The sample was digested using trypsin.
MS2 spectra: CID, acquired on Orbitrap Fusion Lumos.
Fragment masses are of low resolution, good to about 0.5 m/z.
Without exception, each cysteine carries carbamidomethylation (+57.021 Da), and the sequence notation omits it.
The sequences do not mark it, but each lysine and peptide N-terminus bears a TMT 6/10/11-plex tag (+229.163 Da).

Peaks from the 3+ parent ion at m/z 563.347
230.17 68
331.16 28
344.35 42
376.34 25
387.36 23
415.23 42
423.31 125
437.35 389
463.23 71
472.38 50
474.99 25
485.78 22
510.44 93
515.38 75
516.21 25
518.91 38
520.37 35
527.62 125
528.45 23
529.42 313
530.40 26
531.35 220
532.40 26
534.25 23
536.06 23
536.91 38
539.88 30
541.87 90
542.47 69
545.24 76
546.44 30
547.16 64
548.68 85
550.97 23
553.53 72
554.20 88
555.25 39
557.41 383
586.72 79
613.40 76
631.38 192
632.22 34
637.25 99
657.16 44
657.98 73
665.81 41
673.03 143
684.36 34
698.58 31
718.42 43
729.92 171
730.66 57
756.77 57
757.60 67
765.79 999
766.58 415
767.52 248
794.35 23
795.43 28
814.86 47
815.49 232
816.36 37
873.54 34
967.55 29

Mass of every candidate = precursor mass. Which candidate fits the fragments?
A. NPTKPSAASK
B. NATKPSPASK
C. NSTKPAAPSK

Option B.

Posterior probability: 0.99
Fragment annotation:
| m/z | ion |
|---|---|
| 376.34 | y1 |
| 415.23 | b2 |
| 437.35 | b4^2 |
| 463.23 | y2 |
| 529.42 | b6^2 |
| 534.25 | y3 |
| 557.41 | prec-H2O^3 |
| 631.38 | y4 |
| 632.22 | y4 13C |
| 637.25 | y8^2 |
| 673.03 | y9^2 |
| 718.42 | y5 |
| 815.49 | y6 |
| 816.36 | y6 13C |
| 873.54 | b4 |